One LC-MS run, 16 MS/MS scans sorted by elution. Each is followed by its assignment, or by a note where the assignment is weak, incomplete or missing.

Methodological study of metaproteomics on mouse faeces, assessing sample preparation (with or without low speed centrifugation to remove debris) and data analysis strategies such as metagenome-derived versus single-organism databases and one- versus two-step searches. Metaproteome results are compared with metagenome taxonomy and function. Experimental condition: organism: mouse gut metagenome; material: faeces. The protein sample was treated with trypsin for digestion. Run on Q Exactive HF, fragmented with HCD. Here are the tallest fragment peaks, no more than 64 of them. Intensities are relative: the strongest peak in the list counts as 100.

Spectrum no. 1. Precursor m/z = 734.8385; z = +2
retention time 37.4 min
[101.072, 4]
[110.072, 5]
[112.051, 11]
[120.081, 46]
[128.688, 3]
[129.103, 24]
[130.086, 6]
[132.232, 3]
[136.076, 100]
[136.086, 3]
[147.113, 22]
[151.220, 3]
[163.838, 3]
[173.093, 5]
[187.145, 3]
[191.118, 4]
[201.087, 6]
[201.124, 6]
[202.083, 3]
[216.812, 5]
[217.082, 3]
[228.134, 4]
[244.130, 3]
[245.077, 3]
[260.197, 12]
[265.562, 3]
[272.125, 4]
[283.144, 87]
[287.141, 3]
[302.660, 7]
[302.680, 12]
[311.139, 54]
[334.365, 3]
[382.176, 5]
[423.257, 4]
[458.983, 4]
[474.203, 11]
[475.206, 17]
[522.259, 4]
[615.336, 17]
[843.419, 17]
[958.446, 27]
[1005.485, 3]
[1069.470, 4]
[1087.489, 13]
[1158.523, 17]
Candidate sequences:
1. YFAEN[Deamidated]GGNPEELK | very strong
Interpreted peaks: immonium F = 120.08; y_1-H2O+ = 129.10; y_1-NH3+ = 130.09; immonium Y = 136.08; y_1+ = 147.11; internal-AE-CO = 173.09; internal-AE = 201.09; internal-EN[Deamidated]-CO = 217.08; internal-EN[Deamidated] = 245.08; y_2+ = 260.20; a_2+ = 283.14; b_2+ = 311.14; b_3+ = 382.18; y_5+ = 615.34; y_8+ = 843.42; y_9+ = 958.45; y_10-H2O+ = 1069.47; y_10+ = 1087.49; y_11+ = 1158.52

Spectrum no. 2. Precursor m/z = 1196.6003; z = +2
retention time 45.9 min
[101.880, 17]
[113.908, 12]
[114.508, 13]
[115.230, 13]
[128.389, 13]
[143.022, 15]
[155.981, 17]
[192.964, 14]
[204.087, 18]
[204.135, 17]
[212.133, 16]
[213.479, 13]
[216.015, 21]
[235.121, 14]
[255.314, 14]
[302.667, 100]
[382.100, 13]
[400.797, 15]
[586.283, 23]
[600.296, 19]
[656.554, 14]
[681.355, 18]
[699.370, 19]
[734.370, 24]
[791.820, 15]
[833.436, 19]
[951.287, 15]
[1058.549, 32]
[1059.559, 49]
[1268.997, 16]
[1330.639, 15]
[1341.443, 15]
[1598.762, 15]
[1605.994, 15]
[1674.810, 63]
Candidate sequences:
1. VSTSQTIPSETTTPGAVSENSIGK selected as M+1 | strong
Interpreted peaks: y_2+ = 204.14; b_6-H2O+ = 586.28; y_14++ = 681.36; b_7-H2O+ = 699.37; y_7+ = 734.37; y_8+ = 833.44; y_11+ = 1058.55; y_11+ isotope = 1059.56; y_17+ = 1674.81

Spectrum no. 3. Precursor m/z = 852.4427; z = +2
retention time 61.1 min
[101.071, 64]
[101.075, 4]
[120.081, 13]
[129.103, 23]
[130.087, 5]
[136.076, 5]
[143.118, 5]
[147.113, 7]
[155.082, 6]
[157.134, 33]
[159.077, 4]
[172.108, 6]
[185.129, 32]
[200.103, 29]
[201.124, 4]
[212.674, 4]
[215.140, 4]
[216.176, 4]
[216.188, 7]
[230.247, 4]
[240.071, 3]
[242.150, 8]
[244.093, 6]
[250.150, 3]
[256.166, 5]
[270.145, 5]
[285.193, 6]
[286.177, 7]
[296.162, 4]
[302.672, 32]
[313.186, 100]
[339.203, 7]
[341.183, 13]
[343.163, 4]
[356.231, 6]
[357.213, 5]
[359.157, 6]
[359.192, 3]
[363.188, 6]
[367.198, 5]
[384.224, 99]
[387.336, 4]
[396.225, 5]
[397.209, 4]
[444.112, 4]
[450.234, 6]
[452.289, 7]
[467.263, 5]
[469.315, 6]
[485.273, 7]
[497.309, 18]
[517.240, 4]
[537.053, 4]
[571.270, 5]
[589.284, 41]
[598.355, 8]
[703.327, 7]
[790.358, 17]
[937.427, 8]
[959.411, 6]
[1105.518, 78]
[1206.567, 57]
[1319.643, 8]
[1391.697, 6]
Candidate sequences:
1. ALQAITPAFSNPETDK selected as M+1 | very strong
Interpreted peaks: immonium Q = 101.07; immonium F = 120.08; y_1-H2O+ = 129.10; y_1-NH3+ = 130.09; y_1+ = 147.11; a_2+ = 157.13; internal-QA-CO = 172.11; b_2+ = 185.13; internal-QA = 200.10; internal-IT = 215.14; internal-LQ = 242.15; internal-TPA = 270.15; a_3+ = 285.19; internal-AIT = 286.18; b_3-NH3+ = 296.16; b_3+ = 313.19; a_4+ = 356.23; y_3+ = 363.19; b_4-NH3+ = 367.20; b_4+ = 384.22; a_5+ = 469.32; b_5+ = 497.31; internal-PAFSN = 517.24; y_5-H2O+ = 571.27; y_5+ = 589.28; b_6+ = 598.36; y_6+ = 703.33; y_7+ = 790.36; y_8+ = 937.43; y_10+ = 1105.52; y_11+ = 1206.57; y_12+ = 1319.64

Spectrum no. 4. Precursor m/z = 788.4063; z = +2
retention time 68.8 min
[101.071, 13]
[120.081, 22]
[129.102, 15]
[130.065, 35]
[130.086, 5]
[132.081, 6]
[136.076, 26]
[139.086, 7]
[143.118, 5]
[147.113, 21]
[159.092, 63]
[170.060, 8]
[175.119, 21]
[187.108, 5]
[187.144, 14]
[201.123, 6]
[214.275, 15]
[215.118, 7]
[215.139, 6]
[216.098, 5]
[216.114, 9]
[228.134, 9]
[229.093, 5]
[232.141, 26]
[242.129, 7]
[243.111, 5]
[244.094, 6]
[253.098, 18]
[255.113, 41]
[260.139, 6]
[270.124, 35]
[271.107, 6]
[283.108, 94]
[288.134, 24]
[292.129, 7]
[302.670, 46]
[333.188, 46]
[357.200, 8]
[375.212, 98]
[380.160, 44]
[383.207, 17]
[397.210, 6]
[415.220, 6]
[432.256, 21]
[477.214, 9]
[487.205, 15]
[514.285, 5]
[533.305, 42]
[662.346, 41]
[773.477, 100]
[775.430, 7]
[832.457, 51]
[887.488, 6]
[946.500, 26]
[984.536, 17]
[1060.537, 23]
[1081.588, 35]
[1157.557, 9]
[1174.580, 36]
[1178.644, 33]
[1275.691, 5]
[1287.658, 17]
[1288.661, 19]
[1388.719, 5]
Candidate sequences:
1. WTLNNNGLETVTGR selected as M+1 | very strong
Interpreted peaks: immonium W = 159.09; y_1+ = 175.12; y_2+ = 232.14; a_2+ = 260.14; b_2-H2O+ = 270.12; b_2+ = 288.13; y_3+ = 333.19; b_3-H2O+ = 383.21; y_4+ = 432.26; y_5+ = 533.31; y_6+ = 662.35; y_7+ = 775.43; y_8+ = 832.46; y_9+ = 946.50; y_10+ = 1060.54; y_11-NH3+ = 1157.56; y_11+ = 1174.58; y_12+ = 1287.66; y_12+ isotope = 1288.66; y_13+ = 1388.72

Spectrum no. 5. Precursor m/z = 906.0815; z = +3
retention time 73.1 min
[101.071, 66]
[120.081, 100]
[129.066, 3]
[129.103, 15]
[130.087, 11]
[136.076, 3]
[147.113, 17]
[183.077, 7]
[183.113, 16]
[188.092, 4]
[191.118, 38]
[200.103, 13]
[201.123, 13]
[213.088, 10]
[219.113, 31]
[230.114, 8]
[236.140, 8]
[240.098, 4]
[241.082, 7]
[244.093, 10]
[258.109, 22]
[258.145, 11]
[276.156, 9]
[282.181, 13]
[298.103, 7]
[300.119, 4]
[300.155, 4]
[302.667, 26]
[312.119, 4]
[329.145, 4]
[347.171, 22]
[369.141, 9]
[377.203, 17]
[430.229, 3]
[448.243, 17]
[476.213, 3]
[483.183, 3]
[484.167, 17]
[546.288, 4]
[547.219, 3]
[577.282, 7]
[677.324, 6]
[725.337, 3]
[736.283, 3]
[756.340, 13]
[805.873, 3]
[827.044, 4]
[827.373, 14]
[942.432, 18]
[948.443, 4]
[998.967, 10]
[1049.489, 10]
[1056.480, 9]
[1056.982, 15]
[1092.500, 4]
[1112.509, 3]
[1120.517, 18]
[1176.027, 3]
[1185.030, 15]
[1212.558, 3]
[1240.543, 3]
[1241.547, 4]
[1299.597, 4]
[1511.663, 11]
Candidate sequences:
1. FAQEGADIAFTDLNRDENMEATEK selected as M+1 | very strong
Interpreted peaks: immonium Q = 101.07; immonium F = 120.08; internal-GA = 129.07; y_1-H2O+ = 129.10; y_1-NH3+ = 130.09; y_1+ = 147.11; a_2+ = 191.12; internal-AQ = 200.10; b_2+ = 219.11; internal-QE-CO = 230.11; internal-QE-H2O = 240.10; internal-EN = 244.09; internal-QE = 258.11; y_2-H2O+ = 258.15; y_2+ = 276.16; internal-ADI = 300.16; internal-AQE = 329.15; b_3+ = 347.17; y_3+ = 377.20; y_4-H2O+ = 430.23; y_4+ = 448.24; b_4+ = 476.21; y_5+ = 577.28; y_12++ = 725.34; y_16++ = 942.43; y_17++ = 998.97; y_18++ = 1056.48; y_18++ isotope = 1056.98; y_20++ = 1120.52; y_21-H2O++ = 1176.03; y_21++ = 1185.03; y_22-NH3++ = 1240.54

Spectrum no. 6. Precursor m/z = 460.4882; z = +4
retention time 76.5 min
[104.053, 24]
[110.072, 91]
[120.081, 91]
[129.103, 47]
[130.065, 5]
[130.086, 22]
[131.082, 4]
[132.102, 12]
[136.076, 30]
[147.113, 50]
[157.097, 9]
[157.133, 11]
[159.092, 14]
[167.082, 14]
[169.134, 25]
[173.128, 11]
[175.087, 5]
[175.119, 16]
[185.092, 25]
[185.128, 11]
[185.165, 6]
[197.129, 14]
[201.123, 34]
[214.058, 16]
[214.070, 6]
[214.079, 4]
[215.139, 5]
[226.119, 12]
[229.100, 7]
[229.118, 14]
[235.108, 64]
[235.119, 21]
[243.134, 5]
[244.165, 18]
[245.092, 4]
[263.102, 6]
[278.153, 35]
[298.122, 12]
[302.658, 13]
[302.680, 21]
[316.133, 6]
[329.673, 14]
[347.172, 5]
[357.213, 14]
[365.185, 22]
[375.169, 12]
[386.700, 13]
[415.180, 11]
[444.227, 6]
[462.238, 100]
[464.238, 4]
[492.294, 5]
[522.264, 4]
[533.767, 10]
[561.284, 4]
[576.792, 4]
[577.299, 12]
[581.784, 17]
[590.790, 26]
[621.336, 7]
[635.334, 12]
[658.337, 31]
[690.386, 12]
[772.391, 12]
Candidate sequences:
1. HPVIGMHFFNPVPSMK selected as M+1 | strong
Interpreted peaks: immonium M = 104.05; immonium H = 110.07; immonium F = 120.08; y_1-H2O+ = 129.10; y_1-NH3+ = 130.09; y_1+ = 147.11; internal-PS-CO = 157.10; internal-PS-H2O = 167.08; internal-PV-CO = 169.13; internal-PS = 185.09; internal-PV = 197.13; b_2+ = 235.12; y_2+ = 278.15; internal-PSM-H2O = 298.12; internal-PSM = 316.13; y_3-H2O+ = 347.17; y_3+ = 365.19; b_7++ = 386.70; y_4-H2O+ = 444.23; y_4+ = 462.24; b_9++ = 533.77; b_10-H2O++ = 581.78; b_10++ = 590.79; b_6+ = 635.33; b_7+ = 772.39

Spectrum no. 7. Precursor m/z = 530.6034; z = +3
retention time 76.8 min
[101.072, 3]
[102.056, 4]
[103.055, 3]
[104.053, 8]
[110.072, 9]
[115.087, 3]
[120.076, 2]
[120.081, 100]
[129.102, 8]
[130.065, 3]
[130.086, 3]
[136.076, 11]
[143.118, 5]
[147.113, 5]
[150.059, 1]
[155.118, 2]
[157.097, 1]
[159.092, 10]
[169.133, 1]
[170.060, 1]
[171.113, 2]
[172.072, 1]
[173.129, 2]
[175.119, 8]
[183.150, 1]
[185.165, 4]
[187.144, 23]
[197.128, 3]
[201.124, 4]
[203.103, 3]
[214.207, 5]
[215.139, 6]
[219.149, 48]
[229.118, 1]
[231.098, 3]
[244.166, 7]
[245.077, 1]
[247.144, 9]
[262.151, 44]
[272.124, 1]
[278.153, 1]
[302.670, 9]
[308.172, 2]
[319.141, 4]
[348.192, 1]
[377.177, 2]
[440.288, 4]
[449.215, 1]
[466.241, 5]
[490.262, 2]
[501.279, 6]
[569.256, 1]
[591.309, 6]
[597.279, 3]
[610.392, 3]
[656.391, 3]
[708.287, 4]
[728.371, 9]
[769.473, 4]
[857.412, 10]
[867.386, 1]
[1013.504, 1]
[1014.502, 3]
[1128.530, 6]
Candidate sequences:
1. FVTLDGVEHTLDSR selected as M+1 | very strong
Interpreted peaks: immonium E = 102.06; immonium H = 110.07; immonium F = 120.08; internal-GV-CO = 129.10; internal-GV = 157.10; internal-VT-CO = 173.13; y_1+ = 175.12; internal-TL-CO = 187.14; internal-TL-H2O = 197.13; internal-VT = 201.12; internal-TL = 215.14; a_2+ = 219.15; internal-LD = 229.12; b_2+ = 247.14; y_2+ = 262.15; internal-DGV = 272.12; b_3+ = 348.19; y_3+ = 377.18; y_4+ = 490.26; y_5+ = 591.31; y_6+ = 728.37; y_7+ = 857.41; y_9+ = 1013.50; y_9+ isotope = 1014.50; y_10+ = 1128.53

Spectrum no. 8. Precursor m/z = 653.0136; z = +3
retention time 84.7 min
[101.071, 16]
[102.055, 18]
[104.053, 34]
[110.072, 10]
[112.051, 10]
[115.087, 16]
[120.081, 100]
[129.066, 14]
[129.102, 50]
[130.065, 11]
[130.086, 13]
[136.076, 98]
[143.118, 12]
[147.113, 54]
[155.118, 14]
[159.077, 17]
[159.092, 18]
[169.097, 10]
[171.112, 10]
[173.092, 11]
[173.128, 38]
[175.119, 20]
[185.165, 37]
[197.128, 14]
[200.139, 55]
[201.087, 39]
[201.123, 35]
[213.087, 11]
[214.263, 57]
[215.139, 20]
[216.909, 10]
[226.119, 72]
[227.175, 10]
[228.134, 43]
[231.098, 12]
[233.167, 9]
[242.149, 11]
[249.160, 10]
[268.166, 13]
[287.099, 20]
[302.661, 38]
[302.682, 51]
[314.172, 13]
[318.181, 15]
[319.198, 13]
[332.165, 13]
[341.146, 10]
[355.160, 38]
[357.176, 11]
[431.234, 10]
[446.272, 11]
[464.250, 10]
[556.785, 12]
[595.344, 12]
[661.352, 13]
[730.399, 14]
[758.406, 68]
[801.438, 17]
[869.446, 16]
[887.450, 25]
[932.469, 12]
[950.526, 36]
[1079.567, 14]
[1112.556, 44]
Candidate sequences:
1. EAIVSLMVPQEPDQVATK selected as M+2 | strong
Interpreted peaks: immonium Q = 101.07; a_1+ = 102.06; immonium M = 104.05; y_1-H2O+ = 129.10; y_1-NH3+ = 130.09; y_1+ = 147.11; a_2+ = 173.09; b_2+ = 201.09; y_4-NH3++ = 201.12; b_3+ = 314.17; y_3+ = 319.20; internal-SLM = 332.17; internal-PDQ = 341.15; internal-PQE = 355.16; internal-VSLM = 431.23; y_10++ = 556.79; b_6-H2O+ = 595.34; y_6+ = 661.35; y_7+ = 758.41; y_8+ = 887.45; y_10+ = 1112.56

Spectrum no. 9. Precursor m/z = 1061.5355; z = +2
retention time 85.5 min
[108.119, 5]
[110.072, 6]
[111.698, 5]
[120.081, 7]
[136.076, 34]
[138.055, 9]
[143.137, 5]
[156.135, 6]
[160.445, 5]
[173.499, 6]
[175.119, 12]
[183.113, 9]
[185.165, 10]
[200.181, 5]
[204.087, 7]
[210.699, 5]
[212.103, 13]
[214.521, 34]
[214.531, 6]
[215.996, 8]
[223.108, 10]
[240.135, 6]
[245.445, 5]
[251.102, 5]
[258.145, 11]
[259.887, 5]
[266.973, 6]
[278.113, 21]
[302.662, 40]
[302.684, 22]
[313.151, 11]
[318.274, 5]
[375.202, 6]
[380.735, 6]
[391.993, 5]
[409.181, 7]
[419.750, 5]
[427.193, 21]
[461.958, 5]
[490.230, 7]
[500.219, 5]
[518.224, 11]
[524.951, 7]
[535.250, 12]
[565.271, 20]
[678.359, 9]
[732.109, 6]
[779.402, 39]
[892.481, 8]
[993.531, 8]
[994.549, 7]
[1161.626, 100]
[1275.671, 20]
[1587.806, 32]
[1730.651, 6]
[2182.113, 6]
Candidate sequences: no confident match

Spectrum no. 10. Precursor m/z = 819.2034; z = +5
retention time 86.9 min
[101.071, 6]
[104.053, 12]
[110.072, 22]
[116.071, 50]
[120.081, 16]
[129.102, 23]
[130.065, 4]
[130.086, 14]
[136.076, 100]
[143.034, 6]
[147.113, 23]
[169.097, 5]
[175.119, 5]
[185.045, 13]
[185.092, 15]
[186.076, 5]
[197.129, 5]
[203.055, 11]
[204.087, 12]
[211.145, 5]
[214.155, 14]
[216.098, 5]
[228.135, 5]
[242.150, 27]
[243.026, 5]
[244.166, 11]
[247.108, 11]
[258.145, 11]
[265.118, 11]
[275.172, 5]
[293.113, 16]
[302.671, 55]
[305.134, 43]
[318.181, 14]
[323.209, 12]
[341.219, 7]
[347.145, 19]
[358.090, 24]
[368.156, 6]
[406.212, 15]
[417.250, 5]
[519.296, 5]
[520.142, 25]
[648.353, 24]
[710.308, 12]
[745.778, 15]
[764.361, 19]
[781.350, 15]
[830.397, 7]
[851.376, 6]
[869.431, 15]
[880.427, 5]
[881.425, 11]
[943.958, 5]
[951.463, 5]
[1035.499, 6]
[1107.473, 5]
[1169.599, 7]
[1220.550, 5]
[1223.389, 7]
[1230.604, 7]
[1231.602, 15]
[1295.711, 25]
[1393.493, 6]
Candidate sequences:
1. TQ[Deamidated]HNEVAPAQHELAPIYTTTNIATDHNQLTMEIMQK selected as M+2 | moderate
2. TQHN[Deamidated]EVAPAQHELAPIYTTTNIATDHNQLTMEIMQK selected as M+2 | very weak
Interpreted peaks, assuming the first: immonium Q = 101.07; immonium M = 104.05; immonium H = 110.07; y_1-H2O+ = 129.10; y_1-NH3+ = 130.09; immonium Y = 136.08; y_1+ = 147.11; y_2-NH3+ = 258.15; y_2+ = 275.17; b_6-NH3++ = 347.15; b_3+ = 368.16; y_3+ = 406.21; y_4+ = 519.30; b_6+ = 710.31; b_14++ = 764.36; b_7+ = 781.35; y_14++ = 830.40; b_16++ = 869.43; y_7+ = 880.43; y_7+ isotope = 881.43; y_16++ = 943.96

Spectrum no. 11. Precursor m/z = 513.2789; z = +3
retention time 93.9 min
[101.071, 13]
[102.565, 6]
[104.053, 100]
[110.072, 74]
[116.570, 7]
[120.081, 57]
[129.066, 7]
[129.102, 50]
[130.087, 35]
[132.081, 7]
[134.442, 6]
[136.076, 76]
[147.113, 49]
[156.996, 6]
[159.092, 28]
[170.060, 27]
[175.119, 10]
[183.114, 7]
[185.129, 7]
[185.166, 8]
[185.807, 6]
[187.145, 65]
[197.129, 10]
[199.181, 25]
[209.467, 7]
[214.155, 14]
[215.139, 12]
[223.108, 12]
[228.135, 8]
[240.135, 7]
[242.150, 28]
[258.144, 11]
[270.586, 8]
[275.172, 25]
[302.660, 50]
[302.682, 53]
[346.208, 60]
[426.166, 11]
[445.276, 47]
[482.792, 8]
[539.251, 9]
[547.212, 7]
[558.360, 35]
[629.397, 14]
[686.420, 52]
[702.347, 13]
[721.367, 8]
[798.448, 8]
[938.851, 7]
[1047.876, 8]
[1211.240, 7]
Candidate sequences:
1. QIYSLDMGALVAGAK selected as M+1 | very strong
Interpreted peaks: a_1+ = 101.07; immonium M = 104.05; internal-GA = 129.07; y_1-H2O+ = 129.10; y_1-NH3+ = 130.09; immonium Y = 136.08; y_1+ = 147.11; internal-AL = 185.13; a_2+ = 214.16; internal-VAG = 228.14; b_2+ = 242.15; y_3-NH3+ = 258.14; y_3+ = 275.17; y_4+ = 346.21; y_5+ = 445.28; y_6+ = 558.36; y_7+ = 629.40; y_8+ = 686.42; b_6-H2O+ = 702.35

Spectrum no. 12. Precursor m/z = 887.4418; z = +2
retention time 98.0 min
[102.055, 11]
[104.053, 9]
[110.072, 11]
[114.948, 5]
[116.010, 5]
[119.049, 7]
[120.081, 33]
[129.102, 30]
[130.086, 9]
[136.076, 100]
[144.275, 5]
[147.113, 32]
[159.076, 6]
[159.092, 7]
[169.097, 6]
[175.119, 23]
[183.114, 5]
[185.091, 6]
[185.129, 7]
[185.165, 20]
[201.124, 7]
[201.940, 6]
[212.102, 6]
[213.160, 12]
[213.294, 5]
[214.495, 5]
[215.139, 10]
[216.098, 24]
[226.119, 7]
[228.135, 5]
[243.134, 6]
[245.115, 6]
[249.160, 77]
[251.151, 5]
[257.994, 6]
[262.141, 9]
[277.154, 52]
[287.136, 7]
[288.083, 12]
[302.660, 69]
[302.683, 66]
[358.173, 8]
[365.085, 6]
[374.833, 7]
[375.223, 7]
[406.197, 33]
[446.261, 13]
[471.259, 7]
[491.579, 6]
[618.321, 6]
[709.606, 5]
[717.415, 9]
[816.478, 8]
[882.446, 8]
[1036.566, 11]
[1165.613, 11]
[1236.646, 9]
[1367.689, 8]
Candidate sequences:
1. YLEMAEGYVTGIALDK selected as M+1 | very strong
Interpreted peaks: immonium E = 102.06; immonium M = 104.05; y_1-H2O+ = 129.10; y_1-NH3+ = 130.09; immonium Y = 136.08; y_1+ = 147.11; internal-TG = 159.08; internal-VT-H2O = 183.11; internal-IA = 185.13; internal-VT = 201.12; internal-LE-CO = 215.14; internal-LE = 243.13; y_2-NH3+ = 245.12; a_2+ = 249.16; y_2+ = 262.14; b_2+ = 277.15; y_3+ = 375.22; b_3+ = 406.20; y_4+ = 446.26; y_7+ = 717.42; y_8+ = 816.48; y_10+ = 1036.57; y_11+ = 1165.61; y_12+ = 1236.65; y_13+ = 1367.69

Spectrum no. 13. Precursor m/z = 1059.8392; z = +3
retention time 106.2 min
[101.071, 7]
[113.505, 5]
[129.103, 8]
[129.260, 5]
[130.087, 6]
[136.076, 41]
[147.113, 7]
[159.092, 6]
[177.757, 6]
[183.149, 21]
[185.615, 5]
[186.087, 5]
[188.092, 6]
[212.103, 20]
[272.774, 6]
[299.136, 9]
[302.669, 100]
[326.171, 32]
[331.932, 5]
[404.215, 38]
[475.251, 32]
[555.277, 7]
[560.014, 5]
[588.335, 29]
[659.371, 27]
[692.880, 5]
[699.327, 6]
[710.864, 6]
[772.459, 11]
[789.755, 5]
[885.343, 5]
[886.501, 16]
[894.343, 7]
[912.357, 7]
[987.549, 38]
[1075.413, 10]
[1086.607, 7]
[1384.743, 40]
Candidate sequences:
1. YSDGTWGYYPIDTQGSPNSVTNLALAGAEK selected as M+2 | strong
Interpreted peaks: immonium Q = 101.07; y_1-H2O+ = 129.10; y_1-NH3+ = 130.09; immonium Y = 136.08; y_1+ = 147.11; immonium W = 159.09; internal-QG = 186.09; internal-PN = 212.10; internal-SPN = 299.14; internal-PID = 326.17; y_4+ = 404.22; y_5+ = 475.25; internal-PIDTQ = 555.28; y_6+ = 588.34; y_7+ = 659.37; y_14++ = 692.88; y_8+ = 772.46; y_9+ = 886.50; b_8-H2O+ = 912.36; y_10+ = 987.55; b_9-H2O+ = 1075.41; y_11+ = 1086.61; y_14+ = 1384.74

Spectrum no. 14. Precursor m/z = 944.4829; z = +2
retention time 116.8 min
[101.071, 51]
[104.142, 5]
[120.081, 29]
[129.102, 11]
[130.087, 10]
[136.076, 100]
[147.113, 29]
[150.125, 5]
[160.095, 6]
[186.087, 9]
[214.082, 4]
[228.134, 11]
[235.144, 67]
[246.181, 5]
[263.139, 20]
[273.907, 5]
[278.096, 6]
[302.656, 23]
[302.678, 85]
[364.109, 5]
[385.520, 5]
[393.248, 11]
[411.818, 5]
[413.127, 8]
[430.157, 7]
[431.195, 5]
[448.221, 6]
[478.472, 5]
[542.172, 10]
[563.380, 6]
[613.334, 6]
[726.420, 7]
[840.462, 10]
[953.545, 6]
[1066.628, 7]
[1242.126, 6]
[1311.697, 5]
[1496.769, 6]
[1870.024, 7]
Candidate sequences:
1. YVQGEDELLNLGYFVK selected as M+1 | weak
2. YVQGEDEILNLGYFVK selected as M+1 | weak
The sequence fits with Ile and with Leu.
Interpreted peaks, assuming the first: immonium Q = 101.07; immonium F = 120.08; y_1-H2O+ = 129.10; y_1-NH3+ = 130.09; immonium Y = 136.08; y_1+ = 147.11; internal-QG = 186.09; internal-VQ = 228.13; a_2+ = 235.14; y_2+ = 246.18; b_2+ = 263.14; y_3+ = 393.25; internal-QGED = 430.16; b_4-NH3+ = 431.20; b_4+ = 448.22; y_5+ = 613.33; y_6+ = 726.42; y_7+ = 840.46; y_8+ = 953.55; y_9+ = 1066.63; y_13+ = 1496.77

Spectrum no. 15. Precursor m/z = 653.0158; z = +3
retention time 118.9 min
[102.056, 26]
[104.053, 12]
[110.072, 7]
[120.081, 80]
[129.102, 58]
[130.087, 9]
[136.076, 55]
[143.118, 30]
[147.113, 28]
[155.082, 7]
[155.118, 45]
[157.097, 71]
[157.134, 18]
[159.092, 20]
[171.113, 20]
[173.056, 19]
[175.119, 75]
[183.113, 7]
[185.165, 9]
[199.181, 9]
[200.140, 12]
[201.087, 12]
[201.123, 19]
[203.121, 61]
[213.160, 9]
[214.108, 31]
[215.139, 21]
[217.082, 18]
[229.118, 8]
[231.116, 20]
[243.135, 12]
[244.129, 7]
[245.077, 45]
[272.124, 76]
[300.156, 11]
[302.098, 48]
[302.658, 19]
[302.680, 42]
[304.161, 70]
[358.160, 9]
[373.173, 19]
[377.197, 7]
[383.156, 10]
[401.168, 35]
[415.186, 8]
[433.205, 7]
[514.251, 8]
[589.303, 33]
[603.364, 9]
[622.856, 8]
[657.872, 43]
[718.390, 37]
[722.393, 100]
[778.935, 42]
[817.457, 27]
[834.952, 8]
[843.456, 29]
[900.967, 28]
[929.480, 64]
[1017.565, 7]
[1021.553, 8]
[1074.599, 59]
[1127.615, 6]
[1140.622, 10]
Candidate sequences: no confident match

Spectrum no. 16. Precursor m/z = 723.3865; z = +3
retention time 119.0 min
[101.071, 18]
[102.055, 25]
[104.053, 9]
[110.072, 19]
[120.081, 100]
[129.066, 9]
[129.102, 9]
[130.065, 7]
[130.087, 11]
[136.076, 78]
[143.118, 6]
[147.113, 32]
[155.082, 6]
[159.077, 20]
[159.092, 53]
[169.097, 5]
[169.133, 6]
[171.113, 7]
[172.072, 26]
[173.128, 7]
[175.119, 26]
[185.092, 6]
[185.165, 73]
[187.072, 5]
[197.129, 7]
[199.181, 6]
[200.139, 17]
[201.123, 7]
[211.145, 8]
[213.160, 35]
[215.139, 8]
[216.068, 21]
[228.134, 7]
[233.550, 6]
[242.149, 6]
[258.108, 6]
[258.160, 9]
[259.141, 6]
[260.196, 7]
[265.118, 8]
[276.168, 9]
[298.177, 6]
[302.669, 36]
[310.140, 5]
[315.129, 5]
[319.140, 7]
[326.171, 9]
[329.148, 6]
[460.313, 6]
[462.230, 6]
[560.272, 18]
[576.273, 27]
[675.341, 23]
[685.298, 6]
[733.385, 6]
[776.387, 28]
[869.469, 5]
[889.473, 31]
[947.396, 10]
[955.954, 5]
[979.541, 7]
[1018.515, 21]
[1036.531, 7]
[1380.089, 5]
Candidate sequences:
1. LVYTPDIYAIELTVNGETR selected as M+1 | very strong
Interpreted peaks: immonium E = 102.06; immonium Y = 136.08; y_1+ = 175.12; a_2+ = 185.17; b_2+ = 213.16; y_2-NH3+ = 259.14; y_2+ = 276.17; internal-PDI = 326.17; y_4+ = 462.23; internal-PDIYA = 560.27; y_5+ = 576.27; y_6+ = 675.34; y_7+ = 776.39; y_8+ = 889.47; y_9+ = 1018.52; b_9+ = 1036.53